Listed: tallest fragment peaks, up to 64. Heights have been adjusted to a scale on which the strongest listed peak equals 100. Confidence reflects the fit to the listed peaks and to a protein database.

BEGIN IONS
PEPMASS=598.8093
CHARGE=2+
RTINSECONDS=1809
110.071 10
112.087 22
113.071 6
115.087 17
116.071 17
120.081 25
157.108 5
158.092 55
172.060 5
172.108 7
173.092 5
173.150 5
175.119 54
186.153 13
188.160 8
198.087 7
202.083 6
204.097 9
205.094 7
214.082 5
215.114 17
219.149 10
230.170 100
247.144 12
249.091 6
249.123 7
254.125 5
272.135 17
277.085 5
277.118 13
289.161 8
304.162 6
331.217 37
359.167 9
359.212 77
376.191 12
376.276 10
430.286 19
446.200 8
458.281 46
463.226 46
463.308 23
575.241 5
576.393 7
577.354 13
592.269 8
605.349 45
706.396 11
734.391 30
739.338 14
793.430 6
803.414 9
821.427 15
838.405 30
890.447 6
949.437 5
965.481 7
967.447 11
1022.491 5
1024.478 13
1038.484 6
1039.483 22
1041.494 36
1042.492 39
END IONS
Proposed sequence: (tmt)-EVFESSGGR - very high, 99%
Modified residues: a TMT 6/10/11-plex tag on the N-terminus | Chemical formula: C48[13C]4H82N13[15N]O18 | Monoisotopic mass: 1195.6036 Da | Mass error: +0.4 ppm | Share of listed intensity explained: 72% | Protein: D-3-phosphoglycerate dehydrogenase (KIW84_065891, A0A9D4WGM7) | Residues: 105-113 | Taxon: Pisum sativum | Order not shown by the fragments: none
Identified fragments:
ion	m/z
imm. R-NH3	112.087
imm. F	120.081
y1-H2O	157.108
y1-NH3	158.092
y1	175.119
SGG internal	202.083
y2-NH3	215.114
VF-CO internal	219.149
tag ion	230.170
VF internal	247.144
FE-CO internal	249.123
y3-NH3	272.135
FE internal	277.118
y3	289.161
a1	331.217
y4-NH3	359.167
b1	359.212
y4	376.191
a2	430.286
y5-NH3	446.200
b2	458.281
y5	463.226
y6-NH3	575.241
a3	577.354
y6	592.269
b3	605.349
a4	706.396
b4	734.391
y7	739.338
a5	793.430
b5-H2O	803.414
b5	821.427
y8	838.405
b6-H2O	890.447
b7	965.481
b8	1022.491

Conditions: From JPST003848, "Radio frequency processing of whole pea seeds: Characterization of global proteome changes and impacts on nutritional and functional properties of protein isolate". This sample is of Lathyrus oleraceus subsp. oleraceus origin. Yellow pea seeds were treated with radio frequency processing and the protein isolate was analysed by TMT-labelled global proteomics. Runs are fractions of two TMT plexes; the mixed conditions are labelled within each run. Digestion protease: trypsin. The measurements used Q Exactive as the mass spectrometer and HCD for fragmentation.